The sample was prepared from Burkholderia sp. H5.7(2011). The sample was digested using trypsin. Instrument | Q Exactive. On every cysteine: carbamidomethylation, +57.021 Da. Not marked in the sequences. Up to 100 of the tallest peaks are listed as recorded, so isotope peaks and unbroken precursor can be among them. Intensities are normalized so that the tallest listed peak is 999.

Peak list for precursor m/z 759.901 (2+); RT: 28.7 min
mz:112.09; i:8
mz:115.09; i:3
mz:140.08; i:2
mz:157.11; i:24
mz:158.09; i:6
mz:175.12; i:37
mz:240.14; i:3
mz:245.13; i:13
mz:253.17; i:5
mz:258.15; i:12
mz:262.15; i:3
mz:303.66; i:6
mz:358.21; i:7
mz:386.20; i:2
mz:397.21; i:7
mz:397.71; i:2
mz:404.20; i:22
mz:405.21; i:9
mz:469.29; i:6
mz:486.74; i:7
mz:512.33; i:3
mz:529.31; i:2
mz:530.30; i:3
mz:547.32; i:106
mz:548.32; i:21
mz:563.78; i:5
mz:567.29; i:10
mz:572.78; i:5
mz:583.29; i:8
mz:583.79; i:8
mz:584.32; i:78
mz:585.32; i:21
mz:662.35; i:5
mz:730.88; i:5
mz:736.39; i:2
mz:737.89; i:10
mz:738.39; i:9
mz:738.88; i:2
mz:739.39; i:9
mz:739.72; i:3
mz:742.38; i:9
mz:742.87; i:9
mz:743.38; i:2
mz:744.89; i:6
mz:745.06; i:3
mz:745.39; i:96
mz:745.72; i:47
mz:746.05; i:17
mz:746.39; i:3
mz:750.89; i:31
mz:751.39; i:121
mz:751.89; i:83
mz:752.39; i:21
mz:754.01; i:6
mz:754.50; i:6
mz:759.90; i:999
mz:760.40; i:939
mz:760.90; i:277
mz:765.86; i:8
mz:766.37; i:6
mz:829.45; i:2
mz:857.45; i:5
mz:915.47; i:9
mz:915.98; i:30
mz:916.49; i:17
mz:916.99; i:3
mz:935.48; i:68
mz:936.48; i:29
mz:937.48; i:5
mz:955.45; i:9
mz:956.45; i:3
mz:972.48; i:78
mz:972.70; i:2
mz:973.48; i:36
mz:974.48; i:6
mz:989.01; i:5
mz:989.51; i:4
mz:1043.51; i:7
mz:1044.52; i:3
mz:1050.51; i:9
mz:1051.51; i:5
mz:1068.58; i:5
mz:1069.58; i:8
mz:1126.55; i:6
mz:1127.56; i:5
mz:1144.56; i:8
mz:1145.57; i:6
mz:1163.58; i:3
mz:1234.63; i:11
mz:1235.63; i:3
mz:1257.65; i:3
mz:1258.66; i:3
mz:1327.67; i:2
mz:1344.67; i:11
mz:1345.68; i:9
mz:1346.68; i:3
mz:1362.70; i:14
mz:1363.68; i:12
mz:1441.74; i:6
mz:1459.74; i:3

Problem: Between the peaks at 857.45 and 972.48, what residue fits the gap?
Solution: The residue mass of aspartate (D) is 115.03, which matches the gap of 115.03.

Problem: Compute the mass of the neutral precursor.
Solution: The m/z less the proton mass (1.00728), all multiplied by 2, is 1517.787 Da.

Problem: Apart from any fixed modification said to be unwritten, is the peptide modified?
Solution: No, none.

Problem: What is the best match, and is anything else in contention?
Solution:
1. RQAIDSSVDATLSR - very high, 99%

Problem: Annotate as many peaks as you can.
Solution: immonium R-NH3 112.09; y1-H2O+ 157.11; y1-NH3+ 158.09; y1+ 175.12; y2-NH3+ 245.13; y2+ 262.15; y3-NH3+ 358.21; b4+ 469.29; b9++ 486.74; y5-H2O+ 529.31; y5-NH3+ 530.30; y5+ 547.32; y5+ iso1 548.32; b11-H2O++ 563.78; b5-NH3+ 567.29; b11++ 572.78; b5+ 584.32; b5+ iso1 585.32; y6+ 662.35; p-H2O++ 750.89; p-NH3++ 751.39; p-NH3++ iso1 751.89; p-NH3++ iso2 752.39; p++ 759.90; p++ iso1 760.40; p++ iso2 760.90; a8+ 829.45; b8+ 857.45; y9+ 935.48; y9+ iso1 936.48; y9+ iso2 937.48; b9-NH3+ 955.45; b9-NH3+ iso1 956.45; b9+ 972.48; b9+ iso1 973.48; b9+ iso2 974.48; b10+ 1043.51; y10+ 1050.51; y10+ iso1 1051.51; b11-H2O+ 1126.55; b11-H2O+ iso1 1127.56; b11+ 1144.56; b11+ iso1 1145.57; y11+ 1163.58; y12+ 1234.63; y12+ iso1 1235.63; b12+ 1257.65; b12+ iso1 1258.66; b13+ 1344.67; b13+ iso1 1345.68; b13+ iso2 1346.68; y13+ 1362.70

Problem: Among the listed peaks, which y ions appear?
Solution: y1, y2, y5, y6, y9, y10, y11, y12 and y13.

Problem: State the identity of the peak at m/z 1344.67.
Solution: m/z 1344.67 is identified as b13+, representing the first 13 residues (RQAIDSSVDATLS), charge 1+.

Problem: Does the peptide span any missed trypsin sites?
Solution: The number of missed sites is 1: after R1.